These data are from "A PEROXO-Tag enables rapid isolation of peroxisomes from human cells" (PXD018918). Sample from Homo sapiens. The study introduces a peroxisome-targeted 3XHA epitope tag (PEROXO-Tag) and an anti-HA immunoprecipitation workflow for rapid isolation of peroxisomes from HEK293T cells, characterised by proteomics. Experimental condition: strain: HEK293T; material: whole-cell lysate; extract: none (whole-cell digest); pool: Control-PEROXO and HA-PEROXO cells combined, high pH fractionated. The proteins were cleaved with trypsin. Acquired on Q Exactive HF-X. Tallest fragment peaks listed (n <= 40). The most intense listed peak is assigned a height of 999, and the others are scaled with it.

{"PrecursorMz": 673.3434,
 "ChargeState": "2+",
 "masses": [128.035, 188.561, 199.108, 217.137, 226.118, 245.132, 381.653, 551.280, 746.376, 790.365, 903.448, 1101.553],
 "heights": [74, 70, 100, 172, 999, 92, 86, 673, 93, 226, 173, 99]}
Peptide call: MLPTLGGEEGVSR
Posterior probability: 90%
Lower-ranked matches: n/a
Molecular formula: C56H96N16O20S; Calculated monoisotopic mass: 1344.6708 Da; Share of listed intensity explained: 54%; Cleavages seen: 3 of 12; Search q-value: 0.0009; From protein: General transcription factor 3C polypeptide 5 (GTF3C5, Q9Y5Q8); Position in protein: 39-51; Neutral mass: 1344.672 Da; Order taken from the database: M1-L2, P3-T4, G6-R13
Matched peaks: internal PT = 199.108, a2 = 217.137, b2 = 245.132, y11²⁺ = 551.280, y8 = 790.365, y9 = 903.448, y11 = 1101.553